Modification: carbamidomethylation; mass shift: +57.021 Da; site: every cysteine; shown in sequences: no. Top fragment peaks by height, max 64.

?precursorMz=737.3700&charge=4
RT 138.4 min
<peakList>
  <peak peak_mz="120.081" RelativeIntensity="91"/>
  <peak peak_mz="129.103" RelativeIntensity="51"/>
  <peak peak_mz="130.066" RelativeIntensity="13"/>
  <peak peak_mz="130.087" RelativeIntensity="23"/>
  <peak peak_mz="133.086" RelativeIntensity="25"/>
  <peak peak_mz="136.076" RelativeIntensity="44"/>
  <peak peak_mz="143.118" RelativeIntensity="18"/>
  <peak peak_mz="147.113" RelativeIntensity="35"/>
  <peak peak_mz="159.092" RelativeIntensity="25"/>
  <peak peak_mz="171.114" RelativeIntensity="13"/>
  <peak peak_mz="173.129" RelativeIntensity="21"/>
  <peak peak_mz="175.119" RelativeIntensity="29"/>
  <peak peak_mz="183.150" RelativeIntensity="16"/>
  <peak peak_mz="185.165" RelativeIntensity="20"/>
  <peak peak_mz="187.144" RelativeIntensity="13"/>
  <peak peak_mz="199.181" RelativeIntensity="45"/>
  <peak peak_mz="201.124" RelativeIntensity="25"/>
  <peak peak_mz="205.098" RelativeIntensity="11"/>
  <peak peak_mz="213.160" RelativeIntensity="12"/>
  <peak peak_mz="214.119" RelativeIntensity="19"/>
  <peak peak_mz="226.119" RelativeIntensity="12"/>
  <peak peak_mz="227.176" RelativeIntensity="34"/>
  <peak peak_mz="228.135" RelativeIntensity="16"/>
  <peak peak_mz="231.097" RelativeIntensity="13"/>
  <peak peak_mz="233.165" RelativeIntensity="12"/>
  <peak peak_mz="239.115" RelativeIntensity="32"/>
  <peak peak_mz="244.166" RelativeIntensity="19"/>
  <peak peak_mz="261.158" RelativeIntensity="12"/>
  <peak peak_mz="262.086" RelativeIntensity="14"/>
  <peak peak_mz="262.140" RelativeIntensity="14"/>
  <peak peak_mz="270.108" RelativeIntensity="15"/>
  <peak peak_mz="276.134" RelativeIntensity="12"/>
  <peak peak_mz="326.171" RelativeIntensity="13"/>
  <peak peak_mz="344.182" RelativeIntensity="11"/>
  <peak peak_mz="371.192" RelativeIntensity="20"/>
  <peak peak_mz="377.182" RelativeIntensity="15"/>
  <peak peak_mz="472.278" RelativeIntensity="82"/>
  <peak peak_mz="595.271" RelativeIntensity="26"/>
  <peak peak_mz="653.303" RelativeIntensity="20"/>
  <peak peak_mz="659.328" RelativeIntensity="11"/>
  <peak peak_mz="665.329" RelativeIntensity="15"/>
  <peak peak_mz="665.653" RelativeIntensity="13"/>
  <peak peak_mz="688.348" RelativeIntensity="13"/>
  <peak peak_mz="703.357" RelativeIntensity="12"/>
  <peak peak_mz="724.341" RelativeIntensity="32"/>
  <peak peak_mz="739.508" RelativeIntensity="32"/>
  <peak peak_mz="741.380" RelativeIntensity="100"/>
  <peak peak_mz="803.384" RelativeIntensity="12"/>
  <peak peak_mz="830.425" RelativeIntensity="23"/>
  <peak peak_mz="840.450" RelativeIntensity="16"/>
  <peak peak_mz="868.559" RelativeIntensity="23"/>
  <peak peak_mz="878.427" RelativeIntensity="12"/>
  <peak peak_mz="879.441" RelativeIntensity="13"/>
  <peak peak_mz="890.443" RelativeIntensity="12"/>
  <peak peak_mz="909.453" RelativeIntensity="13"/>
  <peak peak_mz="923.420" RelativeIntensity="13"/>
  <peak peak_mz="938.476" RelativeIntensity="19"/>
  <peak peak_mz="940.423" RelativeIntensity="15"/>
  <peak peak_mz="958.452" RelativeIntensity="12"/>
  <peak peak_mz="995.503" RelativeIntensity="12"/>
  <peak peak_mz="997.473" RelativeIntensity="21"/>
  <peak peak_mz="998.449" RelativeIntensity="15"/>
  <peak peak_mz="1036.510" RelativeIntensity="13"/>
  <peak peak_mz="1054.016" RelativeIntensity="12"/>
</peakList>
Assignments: 147.113 y1 +K; 262.140 y2 +D; 472.278 y4 +PL; 741.380 y7 +PGD; 371.192 y7^2+; 840.450 y8 +V; 703.357 y12^2+; 938.476 y16^2+; 239.115 b2 +TH; 653.303 b6; 724.341 b7 +A; 997.473 b17^2+; 1054.016 b18^2+ +I; 129.103 y1-H2O; 130.087 y1-NH3; 940.423 b9-H2O; 173.129 int(SL-CO); 185.165 int(IV-CO); 201.124 int(SL); 213.160 int(IV); 270.108 int(PGD); 326.171 int(DPL); 595.271 int(PGDPLD); 120.081 imm F; 159.092 imm W
Interpretation: THTQGQAFSLSVFHHWQ[Deamidated]IVPGDPLDK (very likely, 90%)
Modified residues: deamidation on Q17
Calculated mass: 2945.4460 Da
Matched intensity: 53%

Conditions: The sample analysed here came from Homo sapiens. Enzyme used for proteolysis: trypsin. Fragmentation: HCD.